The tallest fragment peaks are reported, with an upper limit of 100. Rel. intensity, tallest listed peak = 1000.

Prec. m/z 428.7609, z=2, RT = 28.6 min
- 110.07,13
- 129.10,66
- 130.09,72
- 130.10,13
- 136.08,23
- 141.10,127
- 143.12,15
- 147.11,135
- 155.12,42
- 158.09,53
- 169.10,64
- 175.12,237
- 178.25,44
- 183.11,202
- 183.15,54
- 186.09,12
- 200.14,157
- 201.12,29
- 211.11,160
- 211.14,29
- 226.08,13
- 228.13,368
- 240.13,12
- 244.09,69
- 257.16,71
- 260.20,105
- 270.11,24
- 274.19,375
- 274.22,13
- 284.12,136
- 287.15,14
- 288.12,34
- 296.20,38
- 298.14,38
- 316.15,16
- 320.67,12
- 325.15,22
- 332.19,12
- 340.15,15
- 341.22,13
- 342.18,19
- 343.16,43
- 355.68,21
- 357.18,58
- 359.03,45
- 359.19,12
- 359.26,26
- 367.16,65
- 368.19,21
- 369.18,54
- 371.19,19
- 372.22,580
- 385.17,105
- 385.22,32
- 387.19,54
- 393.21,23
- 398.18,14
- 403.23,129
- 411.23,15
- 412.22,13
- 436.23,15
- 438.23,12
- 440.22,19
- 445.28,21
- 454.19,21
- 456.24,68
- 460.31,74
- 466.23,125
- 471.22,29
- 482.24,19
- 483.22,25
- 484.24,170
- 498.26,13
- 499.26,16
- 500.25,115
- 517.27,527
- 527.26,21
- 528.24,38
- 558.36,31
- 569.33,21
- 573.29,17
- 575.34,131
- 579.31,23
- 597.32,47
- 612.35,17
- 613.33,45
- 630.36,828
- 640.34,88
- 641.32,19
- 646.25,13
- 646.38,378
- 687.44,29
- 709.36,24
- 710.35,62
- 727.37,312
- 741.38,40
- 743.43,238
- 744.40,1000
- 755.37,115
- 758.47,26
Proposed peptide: LPADTVIK (99%)
Modified residues: none | Molecular formula: C39H69N9O12 | Theoretical neutral mass: 855.5066 Da | Explained intensity: 28% | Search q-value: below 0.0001 | Precursor neutral mass: 855.507 Da | Stretches of unproven order: none
Peak identities: 129.10 -> y1-H2O; 130.09 -> y1-NH3; 147.11 -> y1; 183.15 -> a2; 211.14 -> b2; 260.20 -> y2; 270.11 -> internal ADT-H2O; 284.12 -> internal PAD; 288.12 -> internal ADT; 298.14 -> internal DTV-H2O; 316.15 -> internal DTV; 359.26 -> y3; 372.22 -> y7++; 385.17 -> internal PADT; 387.19 -> internal ADTV; 460.31 -> y4; 484.24 -> internal PADTV; 498.26 -> b5; 569.33 -> a6; 575.34 -> y5; 579.31 -> b6-H2O; 597.32 -> b6; 646.38 -> y6; 743.43 -> y7
Further peaks fit a co-eluting peptide: ININEVR (2+, m/z 429.25): 175.12 -> y1; 228.13 -> b2; 274.19 -> y2; 341.22 -> b3; 403.23 -> y3; 517.27 -> y4; 630.36 -> y5; 744.40 -> y6

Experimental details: In terms of species, the sample is from Moorella thermoacetica ATCC 39073. Sample conditions: strain: ATCC 39073. enzyme=trypsin. The fragmentation method was HCD, and the measurements were made on Orbitrap Fusion Lumos.